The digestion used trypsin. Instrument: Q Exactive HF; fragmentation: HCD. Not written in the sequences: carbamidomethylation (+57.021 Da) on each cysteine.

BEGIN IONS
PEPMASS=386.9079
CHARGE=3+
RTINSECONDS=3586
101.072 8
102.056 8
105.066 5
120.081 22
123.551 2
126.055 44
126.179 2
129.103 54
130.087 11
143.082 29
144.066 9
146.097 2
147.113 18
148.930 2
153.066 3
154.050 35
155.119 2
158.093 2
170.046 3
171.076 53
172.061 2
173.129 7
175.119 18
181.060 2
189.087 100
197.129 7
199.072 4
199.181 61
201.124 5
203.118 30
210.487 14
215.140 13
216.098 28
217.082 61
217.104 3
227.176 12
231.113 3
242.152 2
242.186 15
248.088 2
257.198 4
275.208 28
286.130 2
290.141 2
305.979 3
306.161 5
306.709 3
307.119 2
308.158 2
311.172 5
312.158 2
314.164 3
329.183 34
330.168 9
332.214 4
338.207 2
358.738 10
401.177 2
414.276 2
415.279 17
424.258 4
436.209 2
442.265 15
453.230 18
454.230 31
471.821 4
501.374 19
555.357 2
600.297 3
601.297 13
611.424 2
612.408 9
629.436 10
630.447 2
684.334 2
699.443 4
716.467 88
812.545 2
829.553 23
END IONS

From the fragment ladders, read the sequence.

In neutral form, the 3+ precursor at m/z 386.9079 has a mass of 1157.702 Da.

y ladder, starting at 19.018 for water plus a proton, read from the C-terminus:
y1 147.113: +128.095 = K
y2 275.208: +128.095 = K
y4 501.374: +226.166 = a gap consistent with L/I + L/I
y5 629.436: +128.062 = Q
y6 716.467: +87.031 = S
y7 829.553: +113.086 = L/I
Going from the last y ion to the whole peptide (MH+): 329.16 = unidentified residues

b ladder, read from the N-terminal end, beginning with a proton (1.007):
b2 217.082: +216.075 = a gap that fits D + T, or E + S (order open)
b3 330.168: +113.086 = L/I

Reading, N- to C-terminus: [gap 216.075]LLSQ[gap 226.166]KK (unresolved stretches are given as masses). L is written for L/I.

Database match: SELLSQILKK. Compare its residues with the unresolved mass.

The gap of 216.075 is SE, calculated 216.075.
The gap of 226.166 is IL, calculated 226.168.
Its calculated mass is 1157.702 Da, and the precursor gives 1157.702.

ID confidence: 99%
Matched peaks: 101.072 (immonium Q), 102.056 (immonium E), 129.103 (y1-18), 130.087 (y1-17), 147.113 (y1), 189.087 (a2), 199.072 (b2-18), 217.082 (b2), 257.198 (y2-18), 275.208 (y2), 306.709 (y5-17^2), 311.172 (int LSQ-18), 312.158 (b3-18), 329.183 (int LSQ), 330.168 (b3), 358.738 (y6^2), 415.279 (y7^2), 442.265 (int LLSQ), 471.821 (y8^2), 501.374 (y4), 612.408 (y5-17), 629.436 (y5), 699.443 (y6-17), 716.467 (y6), 829.553 (y7)